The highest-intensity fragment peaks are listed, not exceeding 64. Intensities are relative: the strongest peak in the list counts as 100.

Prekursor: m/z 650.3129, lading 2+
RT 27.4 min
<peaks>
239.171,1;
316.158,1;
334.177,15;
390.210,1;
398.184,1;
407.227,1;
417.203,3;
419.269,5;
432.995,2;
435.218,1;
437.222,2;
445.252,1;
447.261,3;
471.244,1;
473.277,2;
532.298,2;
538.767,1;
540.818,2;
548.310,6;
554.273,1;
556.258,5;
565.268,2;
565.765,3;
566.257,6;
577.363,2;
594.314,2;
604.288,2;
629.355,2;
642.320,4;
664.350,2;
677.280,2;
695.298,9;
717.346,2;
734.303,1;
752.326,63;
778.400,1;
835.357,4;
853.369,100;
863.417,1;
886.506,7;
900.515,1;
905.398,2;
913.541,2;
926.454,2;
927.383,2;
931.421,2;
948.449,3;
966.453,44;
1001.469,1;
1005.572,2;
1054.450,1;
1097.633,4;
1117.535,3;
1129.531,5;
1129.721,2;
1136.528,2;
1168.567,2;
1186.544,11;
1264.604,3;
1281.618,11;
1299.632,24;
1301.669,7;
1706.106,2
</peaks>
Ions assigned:
- y7, 853.369
- y6, 752.326
- y8, 966.453
- p, 1299.632
- b3, 334.177
- y10, 1186.544
- y5, 695.298
- y4, 566.257
- b5, 548.310
- y9-H2O²⁺, 556.258
- y9, 1129.531
- a4, 419.269
- y7-H2O, 835.357
- y8-H2O, 948.449
- b4, 447.261
- y3, 437.222
- y5-H2O, 677.280
- y9²⁺, 565.268
- b8, 863.417
- y6-H2O, 734.303
What it could be:
- LGYLTGEEFDR | 99%
Mods: none; Precursor mass error: -2.3 ppm; Intensity explained: 76%; Backbone bonds with an ion: 8 of 10; Order taken from the database: F9-R11

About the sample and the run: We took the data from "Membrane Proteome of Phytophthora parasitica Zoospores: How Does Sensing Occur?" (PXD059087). The sample analysed here came from Phytophthora nicotianae. Protein cleavage by trypsin. Source instrument: timsTOF Pro.